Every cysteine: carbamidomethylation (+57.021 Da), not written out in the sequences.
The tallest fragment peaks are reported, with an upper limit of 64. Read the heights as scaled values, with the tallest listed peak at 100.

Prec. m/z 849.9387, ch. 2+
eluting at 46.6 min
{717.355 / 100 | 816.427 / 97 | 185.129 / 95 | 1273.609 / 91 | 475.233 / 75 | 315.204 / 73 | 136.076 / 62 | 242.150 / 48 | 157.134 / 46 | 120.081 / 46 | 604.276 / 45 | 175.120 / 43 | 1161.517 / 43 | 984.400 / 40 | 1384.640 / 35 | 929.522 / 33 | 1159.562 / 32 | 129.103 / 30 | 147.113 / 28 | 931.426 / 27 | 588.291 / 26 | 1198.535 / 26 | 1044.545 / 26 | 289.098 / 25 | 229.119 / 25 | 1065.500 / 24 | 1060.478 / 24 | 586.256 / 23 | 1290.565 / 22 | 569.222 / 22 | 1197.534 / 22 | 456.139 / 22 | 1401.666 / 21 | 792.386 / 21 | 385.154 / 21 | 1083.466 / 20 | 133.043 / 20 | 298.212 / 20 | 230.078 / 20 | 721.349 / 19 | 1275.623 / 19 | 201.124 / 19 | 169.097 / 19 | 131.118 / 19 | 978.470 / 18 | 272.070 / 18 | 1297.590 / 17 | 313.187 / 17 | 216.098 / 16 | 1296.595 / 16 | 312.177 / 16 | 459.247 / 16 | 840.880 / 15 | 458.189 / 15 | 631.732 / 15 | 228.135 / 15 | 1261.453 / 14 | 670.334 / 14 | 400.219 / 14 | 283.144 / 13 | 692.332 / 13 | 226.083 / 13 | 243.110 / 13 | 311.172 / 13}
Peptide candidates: {"IALQNDDIVLECPAK": "very high, 99%"}
Modified residues: only the fixed ones; Elemental formula: C73H123N19O25S; Calculated mass: 1697.8658 Da; Matched intensity: 55%; Backbone bonds with an ion: 12 of 14; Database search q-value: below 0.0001; Measured neutral mass: 1697.863 Da; Residues whose order the peaks leave open: I1-A2, P13-A14
Peaks accounted for:
{717.355 / 100 [y6] | 816.427 / 97 [y7] | 185.129 / 95 [b2] | 1273.609 / 91 [y11] | 475.233 / 75 [y4] | 315.204 / 73 [y3] | 136.076 / 62 [?] | 242.150 / 48 [internal LQ] | 157.134 / 46 [a2] | 120.081 / 46 [?] | 604.276 / 45 [y5] | 175.120 / 43 [?] | 1161.517 / 43 [?] | 984.400 / 40 [?] | 1384.640 / 35 [y12-NH3] | 929.522 / 33 [y8] | 1159.562 / 32 [y10] | 129.103 / 30 [y1-H2O] | 147.113 / 28 [y1] | 931.426 / 27 [?] | 588.291 / 26 [?] | 1198.535 / 26 [?] | 1044.545 / 26 [y9] | 289.098 / 25 [?] | 229.119 / 25 [internal DI] | 1065.500 / 24 [?] | 1060.478 / 24 [?] | 586.256 / 23 [?] | 1290.565 / 22 [?] | 569.222 / 22 [?] | 1197.534 / 22 [?] | 456.139 / 22 [?] | 1401.666 / 21 [y12] | 792.386 / 21 [?] | 385.154 / 21 [?] | 1083.466 / 20 [?] | 133.043 / 20 [imm. C(cam)] | 298.212 / 20 [b3] | 230.078 / 20 [internal ND] | 721.349 / 19 [?] | 1275.623 / 19 [?] | 201.124 / 19 [y2-NH3] | 169.097 / 19 [internal PA] | 131.118 / 19 [?] | 978.470 / 18 [?] | 272.070 / 18 [?] | 1297.590 / 17 [?] | 313.187 / 17 [internal ALQ] | 216.098 / 16 [?] | 1296.595 / 16 [?] | 312.177 / 16 [?] | 459.247 / 16 [?] | 840.880 / 15 [?] | 458.189 / 15 [internal NDDI] | 631.732 / 15 [?] | 228.135 / 15 [?] | 1261.453 / 14 [?] | 670.334 / 14 [?] | 400.219 / 14 [?] | 283.144 / 13 [?] | 692.332 / 13 [y12-H2O 2+] | 226.083 / 13 [?] | 243.110 / 13 [internal QN] | 311.172 / 13 [?]}

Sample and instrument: The proteins were cleaved with trypsin. MS/MS fragmentation: HCD.